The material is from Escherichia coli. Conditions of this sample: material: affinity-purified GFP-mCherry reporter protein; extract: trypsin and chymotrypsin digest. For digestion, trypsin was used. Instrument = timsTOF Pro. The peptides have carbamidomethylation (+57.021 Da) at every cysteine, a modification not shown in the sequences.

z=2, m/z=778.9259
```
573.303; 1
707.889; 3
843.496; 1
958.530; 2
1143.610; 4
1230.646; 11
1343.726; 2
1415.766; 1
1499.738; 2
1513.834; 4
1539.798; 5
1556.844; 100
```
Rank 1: [Carbamyl]-VAISGQDADLAGIKR - toss-up
Annotation:
y14^2	707.89
y8	843.50
y9	958.53
y11	1143.61
y12	1230.65
y13	1343.73
precursor	1556.84